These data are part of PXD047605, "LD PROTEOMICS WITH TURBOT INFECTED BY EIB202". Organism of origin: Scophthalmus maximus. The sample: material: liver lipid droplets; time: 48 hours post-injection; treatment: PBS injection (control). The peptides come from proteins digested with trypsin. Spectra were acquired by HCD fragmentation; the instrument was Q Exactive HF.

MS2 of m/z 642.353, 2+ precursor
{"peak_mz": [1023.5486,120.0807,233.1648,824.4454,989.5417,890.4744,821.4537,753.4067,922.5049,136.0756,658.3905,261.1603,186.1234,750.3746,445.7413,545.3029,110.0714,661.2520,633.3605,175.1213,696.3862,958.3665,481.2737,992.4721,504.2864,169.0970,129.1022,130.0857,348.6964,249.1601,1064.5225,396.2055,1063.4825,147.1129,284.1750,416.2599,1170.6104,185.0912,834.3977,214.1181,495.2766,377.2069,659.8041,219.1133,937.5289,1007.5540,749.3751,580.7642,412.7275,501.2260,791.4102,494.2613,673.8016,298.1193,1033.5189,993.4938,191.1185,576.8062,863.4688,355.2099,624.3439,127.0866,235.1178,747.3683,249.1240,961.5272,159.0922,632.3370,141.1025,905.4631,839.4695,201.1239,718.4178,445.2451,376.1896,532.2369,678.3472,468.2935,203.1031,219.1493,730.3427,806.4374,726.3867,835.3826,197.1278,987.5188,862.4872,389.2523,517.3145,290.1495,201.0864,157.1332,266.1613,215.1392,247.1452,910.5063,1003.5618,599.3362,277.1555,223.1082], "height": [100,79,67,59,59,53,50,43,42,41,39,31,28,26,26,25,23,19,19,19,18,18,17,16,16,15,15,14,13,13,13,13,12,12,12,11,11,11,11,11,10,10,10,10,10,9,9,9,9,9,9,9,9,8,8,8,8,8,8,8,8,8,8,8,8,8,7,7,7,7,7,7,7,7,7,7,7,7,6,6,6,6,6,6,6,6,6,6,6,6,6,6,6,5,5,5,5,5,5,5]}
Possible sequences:
1. LFTTYLELQR: 99%
Mods: none; Elemental formula: C60H94N14O17; Theoretical neutral mass: 1282.6921 Da; Cleavages seen: 8 of 9; Protein's organism: Scophthalmus maximus
Peak assignments:
- 120.08: Imm-F
- 136.08: Imm-Y
- 175.12: y1
- 233.16: a2
- 261.16: b2
- 416.26: y3
- 445.25: b4-H2O
- 545.30: y4
- 576.81: y9-H2O 2+
- 633.36: precursor-H2O 2+
- 658.39: y5
- 821.45: y6
- 905.46: y7-NH3
- 922.50: y7
- 1023.55: y8
- 1170.61: y9
Probably co-isolated: VPSIHAIGDVIAGPMLAHK, charge 3, m/z 642.69; its peaks: y1 147.11, b2 197.13, y2 284.18, y3 355.21, y4 468.29, y5 599.34, y6 696.39, y7 753.41, y8 824.45, b9 890.47, y9 937.53, b10 989.54